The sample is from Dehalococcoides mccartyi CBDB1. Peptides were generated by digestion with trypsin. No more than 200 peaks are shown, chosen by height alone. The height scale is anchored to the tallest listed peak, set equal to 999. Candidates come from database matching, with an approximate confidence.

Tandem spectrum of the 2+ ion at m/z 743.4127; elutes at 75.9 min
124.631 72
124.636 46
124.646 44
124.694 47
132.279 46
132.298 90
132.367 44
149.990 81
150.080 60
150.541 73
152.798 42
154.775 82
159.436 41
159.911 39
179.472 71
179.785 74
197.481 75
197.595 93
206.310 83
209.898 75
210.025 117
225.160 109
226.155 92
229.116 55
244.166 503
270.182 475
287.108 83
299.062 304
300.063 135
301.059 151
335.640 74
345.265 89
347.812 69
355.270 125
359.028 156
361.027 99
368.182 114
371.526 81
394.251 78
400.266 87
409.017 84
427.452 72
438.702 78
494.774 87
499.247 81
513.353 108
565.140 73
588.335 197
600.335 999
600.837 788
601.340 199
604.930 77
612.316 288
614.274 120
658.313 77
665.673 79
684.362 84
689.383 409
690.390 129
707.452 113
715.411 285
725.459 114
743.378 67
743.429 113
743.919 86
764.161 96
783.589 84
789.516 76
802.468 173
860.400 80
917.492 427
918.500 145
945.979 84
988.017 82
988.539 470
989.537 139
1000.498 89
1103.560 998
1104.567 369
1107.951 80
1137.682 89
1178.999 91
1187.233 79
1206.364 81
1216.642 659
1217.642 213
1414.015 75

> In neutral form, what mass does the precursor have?
The expression (m/z − 1.00728) × 2 evaluates to 1484.811 Da.

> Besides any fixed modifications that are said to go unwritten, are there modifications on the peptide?
No, none to report.

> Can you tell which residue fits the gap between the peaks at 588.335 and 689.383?
Gap: 101.048 | Match: threonine (T) | Residue mass: 101.048

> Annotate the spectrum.
226.155 [y2-H2O], 244.166 [y2], 270.182 [b3], 494.774 [y10^2+], 588.335 [y6], 684.362 [b7], 689.383 [y7], 690.390 [y7 isotope], 802.468 [y8], 917.492 [y9], 918.500 [y9 isotope], 988.539 [y10], 989.537 [y10 isotope], 1103.560 [y11], 1104.567 [y11 isotope], 1216.642 [y12], 1217.642 [y12 isotope]

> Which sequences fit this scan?
VGILDADITGSSIPK
Match probability: 0.99
Other contenders: none

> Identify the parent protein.
Iron-sulfur cluster carrier protein (cbdbA122, A0A916NXS4), residues 121 to 135.

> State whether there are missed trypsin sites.
Count: 0.

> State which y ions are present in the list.
y2, y6, y7, y8, y9, y10, y11 and y12.

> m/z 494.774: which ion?
Ion: y10^2+. m/z: 494.774. Corresponds to the last 10 residues (ADITGSSIPK), charge 2+.